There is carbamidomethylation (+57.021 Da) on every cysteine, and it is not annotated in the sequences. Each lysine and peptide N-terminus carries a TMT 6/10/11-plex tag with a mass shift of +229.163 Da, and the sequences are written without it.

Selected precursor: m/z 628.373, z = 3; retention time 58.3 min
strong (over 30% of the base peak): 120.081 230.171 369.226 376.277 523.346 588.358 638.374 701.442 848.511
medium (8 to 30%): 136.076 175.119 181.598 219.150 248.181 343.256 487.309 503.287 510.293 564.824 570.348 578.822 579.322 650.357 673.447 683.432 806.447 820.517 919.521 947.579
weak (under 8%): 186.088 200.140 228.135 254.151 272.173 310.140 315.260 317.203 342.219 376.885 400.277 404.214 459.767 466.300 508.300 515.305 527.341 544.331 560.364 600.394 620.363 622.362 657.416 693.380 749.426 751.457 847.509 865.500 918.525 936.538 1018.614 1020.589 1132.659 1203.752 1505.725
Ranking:
- LGSTIFVANLDFK (0.99)
Modifications: only the fixed ones
Theoretical neutral mass: 1882.0970 Da
Backbone bonds with an ion: 12 of 12
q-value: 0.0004
Fragment ions:
120.081 imm(F)
186.088 int(AN)
200.140 int(NL-CO)
228.135 int(NL)
230.171 whole tag
315.260 a1
343.256 b1
376.277 y1
400.277 b2
459.767 y6-H2O++
487.309 b3
523.346 y2
560.364 a4
570.348 b4-H2O
588.358 b4
620.363 y3-H2O
638.374 y3
673.447 a5
683.432 b5-H2O
701.442 b5
751.457 y4
820.517 a6
848.511 b6
865.500 y5
918.525 y6-H2O
919.521 y6-NH3
936.538 y6
947.579 b7
1018.614 b8
1132.659 b9

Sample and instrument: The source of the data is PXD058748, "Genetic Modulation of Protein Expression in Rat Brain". The material is from Rattus norvegicus. Digestion was done with trypsin. Spectra were acquired by HCD fragmentation; the instrument was Orbitrap Fusion.